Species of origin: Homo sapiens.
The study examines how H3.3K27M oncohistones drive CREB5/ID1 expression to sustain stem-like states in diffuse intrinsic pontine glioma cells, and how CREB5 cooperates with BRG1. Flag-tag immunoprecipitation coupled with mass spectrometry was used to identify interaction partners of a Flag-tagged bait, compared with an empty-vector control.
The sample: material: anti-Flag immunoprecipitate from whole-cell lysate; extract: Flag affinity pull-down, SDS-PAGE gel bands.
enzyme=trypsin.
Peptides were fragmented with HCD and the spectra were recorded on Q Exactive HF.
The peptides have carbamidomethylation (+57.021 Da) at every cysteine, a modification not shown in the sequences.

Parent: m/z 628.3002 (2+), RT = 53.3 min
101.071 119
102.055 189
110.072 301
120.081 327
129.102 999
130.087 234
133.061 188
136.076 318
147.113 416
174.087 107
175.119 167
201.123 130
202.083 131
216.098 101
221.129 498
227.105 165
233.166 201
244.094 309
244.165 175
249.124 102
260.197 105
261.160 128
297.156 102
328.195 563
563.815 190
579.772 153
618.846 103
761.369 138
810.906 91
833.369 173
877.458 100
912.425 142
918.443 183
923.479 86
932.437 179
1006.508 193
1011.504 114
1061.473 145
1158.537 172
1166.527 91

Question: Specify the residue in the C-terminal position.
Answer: Residue: lysine (K).

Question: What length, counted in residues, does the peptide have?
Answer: 11 amino acid residues.

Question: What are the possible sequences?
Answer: PPEVSGYSYEK, probability 99%

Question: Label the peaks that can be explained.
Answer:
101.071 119 ?
102.055 189 imm E
110.072 301 ?
120.081 327 ?
129.102 999 y1-18
130.087 234 y1-17
133.061 188 ?
136.076 318 imm Y
147.113 416 y1
174.087 107 ?
175.119 167 ?
201.123 130 ?
202.083 131 ?
216.098 101 ?
221.129 498 ?
227.105 165 ?
233.166 201 ?
244.094 309 ?
244.165 175 ?
249.124 102 ?
260.197 105 ?
261.160 128 ?
297.156 102 ?
328.195 563 ?
563.815 190 ?
579.772 153 y10(2+)
618.846 103 ?
761.369 138 ?
810.906 91 ?
833.369 173 y7
877.458 100 ?
912.425 142 ?
918.443 183 ?
923.479 86 ?
932.437 179 y8
1006.508 193 ?
1011.504 114 ?
1061.473 145 y9
1158.537 172 y10
1166.527 91 ?